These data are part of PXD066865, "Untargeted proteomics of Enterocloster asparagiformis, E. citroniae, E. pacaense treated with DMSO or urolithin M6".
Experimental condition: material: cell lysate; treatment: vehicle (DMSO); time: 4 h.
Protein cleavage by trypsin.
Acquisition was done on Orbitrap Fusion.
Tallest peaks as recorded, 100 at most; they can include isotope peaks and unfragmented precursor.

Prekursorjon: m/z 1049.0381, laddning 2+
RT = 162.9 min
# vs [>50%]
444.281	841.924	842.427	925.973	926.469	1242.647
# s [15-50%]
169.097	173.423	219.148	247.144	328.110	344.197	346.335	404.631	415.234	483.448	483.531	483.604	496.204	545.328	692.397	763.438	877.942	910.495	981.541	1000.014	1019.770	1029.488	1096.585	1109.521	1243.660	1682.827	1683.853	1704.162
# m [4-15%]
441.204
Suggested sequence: VFPAPDDIFNAFAFTPLSK, probability 99%
Modifications: none; Molecular formula: C102H145N21O27; Theoretical neutral mass: 2096.0619 Da; Precursor error: -0.1 ppm; Share of listed intensity explained: 68%; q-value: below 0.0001; From protein: Uracil-DNA glycosylase (ung, C0D5A1); Position in protein: 37-55; Taxon: [Clostridium] asparagiforme
Fragment assignments: 169.097 internal-PA, 219.148 a2, 247.144 b2, 344.197 b3, 415.234 b4, 444.281 y4, 496.204 internal-PAPDD, 545.328 y5, 692.397 y6, 763.438 y7, 841.924 y15++, 842.427 y15++ isotope, 910.495 y8, 925.973 y17++, 926.469 y17++ isotope, 981.541 y9, 1242.647 y11, 1243.660 y11 isotope, 1682.827 y15